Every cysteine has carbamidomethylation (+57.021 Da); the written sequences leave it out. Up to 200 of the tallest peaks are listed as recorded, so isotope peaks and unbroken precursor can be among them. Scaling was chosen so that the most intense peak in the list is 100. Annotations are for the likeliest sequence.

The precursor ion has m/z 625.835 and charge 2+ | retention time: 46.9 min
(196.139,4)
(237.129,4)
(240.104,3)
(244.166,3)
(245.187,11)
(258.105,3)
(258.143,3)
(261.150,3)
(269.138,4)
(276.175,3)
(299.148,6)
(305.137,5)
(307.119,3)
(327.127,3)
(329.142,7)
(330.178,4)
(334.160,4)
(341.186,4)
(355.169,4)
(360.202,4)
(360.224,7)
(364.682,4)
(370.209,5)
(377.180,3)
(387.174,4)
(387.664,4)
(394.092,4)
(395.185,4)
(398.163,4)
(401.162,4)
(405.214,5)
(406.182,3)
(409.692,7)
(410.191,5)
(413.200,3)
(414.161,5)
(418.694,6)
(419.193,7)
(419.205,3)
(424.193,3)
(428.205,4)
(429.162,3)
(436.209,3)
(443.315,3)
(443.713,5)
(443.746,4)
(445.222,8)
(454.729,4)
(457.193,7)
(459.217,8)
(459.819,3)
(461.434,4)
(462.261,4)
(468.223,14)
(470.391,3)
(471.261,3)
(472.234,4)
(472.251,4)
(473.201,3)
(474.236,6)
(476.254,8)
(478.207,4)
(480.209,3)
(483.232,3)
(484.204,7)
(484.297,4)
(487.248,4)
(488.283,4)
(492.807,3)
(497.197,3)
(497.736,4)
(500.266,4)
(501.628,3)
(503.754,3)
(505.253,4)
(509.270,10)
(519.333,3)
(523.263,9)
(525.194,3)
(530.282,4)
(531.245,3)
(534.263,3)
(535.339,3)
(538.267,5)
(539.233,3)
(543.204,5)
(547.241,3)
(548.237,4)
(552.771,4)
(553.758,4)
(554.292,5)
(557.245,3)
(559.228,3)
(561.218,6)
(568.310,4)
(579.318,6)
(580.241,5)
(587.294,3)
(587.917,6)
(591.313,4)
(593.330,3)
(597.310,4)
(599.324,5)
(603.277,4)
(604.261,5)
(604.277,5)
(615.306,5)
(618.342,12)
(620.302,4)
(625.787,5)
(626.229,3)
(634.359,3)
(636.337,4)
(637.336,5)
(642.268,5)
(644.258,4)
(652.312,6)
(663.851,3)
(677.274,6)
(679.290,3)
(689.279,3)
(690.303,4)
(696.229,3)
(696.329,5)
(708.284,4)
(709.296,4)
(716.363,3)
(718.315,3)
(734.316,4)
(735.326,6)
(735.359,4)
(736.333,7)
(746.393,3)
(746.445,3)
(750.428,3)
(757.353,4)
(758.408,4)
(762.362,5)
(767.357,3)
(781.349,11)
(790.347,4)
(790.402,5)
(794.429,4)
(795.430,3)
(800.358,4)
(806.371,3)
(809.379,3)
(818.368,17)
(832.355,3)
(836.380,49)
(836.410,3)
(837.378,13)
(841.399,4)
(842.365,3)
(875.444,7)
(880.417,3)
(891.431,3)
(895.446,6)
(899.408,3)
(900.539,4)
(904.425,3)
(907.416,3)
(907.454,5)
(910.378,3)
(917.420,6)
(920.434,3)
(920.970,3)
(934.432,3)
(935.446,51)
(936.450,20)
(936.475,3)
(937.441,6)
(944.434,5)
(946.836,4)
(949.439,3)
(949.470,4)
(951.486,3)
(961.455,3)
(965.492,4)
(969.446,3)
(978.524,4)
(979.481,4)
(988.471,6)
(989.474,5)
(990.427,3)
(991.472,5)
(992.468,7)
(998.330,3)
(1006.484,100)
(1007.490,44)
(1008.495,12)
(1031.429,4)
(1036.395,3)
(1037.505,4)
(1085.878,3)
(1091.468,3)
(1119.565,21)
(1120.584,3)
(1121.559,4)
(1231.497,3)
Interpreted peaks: 245.19: y2 | 276.18: b2 | 405.21: b3 | 620.30: b5 | 735.33: b6 | 836.38: b7 | 418.69: b7^2 | 935.45: b8 | 468.22: b8^2 | 1006.48: b9 | 503.75: b9^2 | 1119.57: b10 | 474.24: b4-18 | 603.28: b5-17 | 718.32: b6-17 | 818.37: b7-18 | 409.69: b7-18^2 | 459.22: b8-18^2 | 988.47: b9-18 | 907.45: a8 | 410.19: b7-18^2 M+1 | 837.38: b7 M+1 | 936.45: b8 M+1 | 989.47: b9-18 M+1 | 1007.49: b9 M+1 | 1008.50: b9 M+2
Ranked matches:
* KFESQDTVALL [99%]
PTMs: none | Monoisotopic mass: 1249.6554 Da | Bond coverage: 8 of 10 | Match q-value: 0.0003 | Organism: Homo sapiens | Stretches of unproven order: K1-F2, S4-Q5

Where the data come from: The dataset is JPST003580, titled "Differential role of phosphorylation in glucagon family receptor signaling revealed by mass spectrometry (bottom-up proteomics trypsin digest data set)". The sample was taken from Homo sapiens. The sample: strain: FreeStyle 293-F; material: cells; treatment: vehicle (DMSO); time: 10 min. Proteins were cut into peptides with trypsin.